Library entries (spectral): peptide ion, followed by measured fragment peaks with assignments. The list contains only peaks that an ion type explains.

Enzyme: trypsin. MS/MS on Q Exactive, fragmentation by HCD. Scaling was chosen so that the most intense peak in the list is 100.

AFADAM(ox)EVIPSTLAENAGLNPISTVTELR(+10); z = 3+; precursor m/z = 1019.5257
120.08/24[Imm-F]  185.13/22[y1+]  186.09/5[internal-NA]
191.12/16[a2+]  201.12/6[internal-IS]  219.11/8[b2+]
268.13/8[internal-PST-H2O]  286.14/7[internal-PST]  298.21/25[y2+]
476.21/5[b5+]  528.30/24[y4+]  623.25/6[b6+]
627.37/5[y5+]  728.41/16[y6+]  752.30/6[b7+]
815.45/29[y7+]  851.36/33[b8+]  964.44/38[b9+]
1025.59/100[y9+]  1038.54/6[y20-NH3++]  1139.64/48[y10+]
1309.74/28[y12+]
P(correct): 0.99

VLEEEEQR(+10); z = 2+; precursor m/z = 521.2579
101.07/20[Imm-Q]  102.06/21[Imm-E]  185.13/39[y1+]
185.17/100[a2+]  213.16/35[b2+]  215.14/17[internal-LE-CO]
243.13/10[internal-LE]  286.14/15[y4++]  296.16/13[y2-NH3+]
313.19/24[y2+]  442.23/11[y3+]  571.27/14[y4+]
700.31/35[y5+]  811.35/14[y6-H2O+]  829.36/81[y6+]
942.44/27[y7+]
P(correct): 0.99

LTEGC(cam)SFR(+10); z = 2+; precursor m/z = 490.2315
102.06/31[Imm-E]  120.08/61[Imm-F]  185.13/36[y1+]
187.15/84[a2+]  197.13/55[b2-H2O+]  215.14/37[b2+]
419.23/16[y3+]  579.26/12[y4+]  636.28/78[y5+]
765.33/100[y6+]  866.38/62[y7+]
P(correct): 0.99

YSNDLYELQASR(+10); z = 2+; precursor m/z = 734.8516
102.06/9[Imm-E]  136.08/100[Imm-Y]  185.13/24[y1+]
223.11/11[a2+]  251.10/11[b2+]  272.16/11[y2+]
317.11/9[internal-SND]  343.20/11[y3+]  584.34/21[y5+]
713.38/46[y6+]  876.45/70[y7+]  989.52/11[y8+]
1104.55/10[y9+]
P(correct): 0.99